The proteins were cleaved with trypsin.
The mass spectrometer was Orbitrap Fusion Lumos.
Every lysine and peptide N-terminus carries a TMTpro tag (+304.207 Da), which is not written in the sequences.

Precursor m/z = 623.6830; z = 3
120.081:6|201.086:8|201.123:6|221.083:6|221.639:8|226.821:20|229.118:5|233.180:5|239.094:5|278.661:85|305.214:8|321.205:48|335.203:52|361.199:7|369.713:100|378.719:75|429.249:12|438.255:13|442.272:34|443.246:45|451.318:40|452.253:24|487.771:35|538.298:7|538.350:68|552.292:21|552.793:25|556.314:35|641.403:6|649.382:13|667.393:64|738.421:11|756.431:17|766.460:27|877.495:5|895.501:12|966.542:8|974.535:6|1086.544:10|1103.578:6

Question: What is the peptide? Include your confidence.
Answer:
1. HNISFAEVESK (very high)

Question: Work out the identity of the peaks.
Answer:
Imm-F	120.081
AE internal	201.086
IS internal	201.123
b1++	221.639
EV internal	229.118
b2++	278.661
cleaved tag	305.214
b3++	335.203
b4-H2O++	369.713
b4++	378.719
b1	442.272
b5-H2O++	443.246
y1	451.318
b5++	452.253
b6++	487.771
y2	538.350
b7++	552.292
b7++ iso1	552.793
b2	556.314
a3	641.403
y3-H2O	649.382
y3	667.393
b4-H2O	738.421
b4	756.431
y4	766.460
y5-H2O	877.495
y5	895.501
y6	966.542
b6	974.535
b7-NH3	1086.544
b7	1103.578

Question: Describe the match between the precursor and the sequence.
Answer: Calculation gives m/z 623.6836, hence an error of -0.9 ppm.

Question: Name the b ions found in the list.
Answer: b1, b2, b3, b4, b5, b6 and b7.

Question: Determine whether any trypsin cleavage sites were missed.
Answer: Missed sites: 0.

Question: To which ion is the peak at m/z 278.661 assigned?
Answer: The ion at m/z 278.661 is b2++, corresponding to the first 2 residues (HN), charge 2+.